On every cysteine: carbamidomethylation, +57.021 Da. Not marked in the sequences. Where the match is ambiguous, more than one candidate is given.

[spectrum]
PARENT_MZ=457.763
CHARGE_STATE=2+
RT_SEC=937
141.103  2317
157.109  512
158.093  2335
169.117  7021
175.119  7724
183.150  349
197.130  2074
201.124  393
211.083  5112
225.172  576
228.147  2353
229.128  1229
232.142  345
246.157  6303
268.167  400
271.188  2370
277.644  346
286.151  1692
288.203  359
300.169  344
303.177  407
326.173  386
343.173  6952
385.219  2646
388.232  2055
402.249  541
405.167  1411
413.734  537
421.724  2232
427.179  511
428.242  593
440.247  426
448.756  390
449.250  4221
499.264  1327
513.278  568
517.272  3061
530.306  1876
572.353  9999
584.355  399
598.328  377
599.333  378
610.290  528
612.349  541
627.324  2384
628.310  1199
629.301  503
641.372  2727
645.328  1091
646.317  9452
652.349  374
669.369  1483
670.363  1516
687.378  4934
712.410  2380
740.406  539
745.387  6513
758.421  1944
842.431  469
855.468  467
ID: ARN[Deamidated]GLVGAR
Reliability: 0.90
PTMs: deamidation on N3 | Molecular formula: C37H67N15O12 | Explained intensity: 50% | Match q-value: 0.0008 | Taxon: Brucella abortus
Fragment assignments:
m/z 175.119: y1
m/z 246.157: y2
m/z 303.177: y3
m/z 402.249: y4
m/z 572.353: y6
m/z 687.378: y7
m/z 228.147: b2
m/z 343.173: b3
m/z 513.278: b5
m/z 612.349: b6
m/z 669.369: b7
m/z 740.406: b8
m/z 157.109: y1-H2O
m/z 158.093: y1-NH3
m/z 229.128: y2-NH3
m/z 286.151: y3-NH3
m/z 385.219: y4-NH3
m/z 413.734: y8-NH3²⁺
m/z 652.349: b7-NH3
m/z 584.355: a6
m/z 641.372: a7
m/z 712.410: a8
m/z 448.756: precursor-H2O²⁺
m/z 449.250: precursor-NH3²⁺

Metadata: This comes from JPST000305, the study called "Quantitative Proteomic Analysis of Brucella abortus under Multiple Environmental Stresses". The sample was obtained from Brucella abortus. The sample was digested using trypsin. The mass spectrometer was Q Exactive.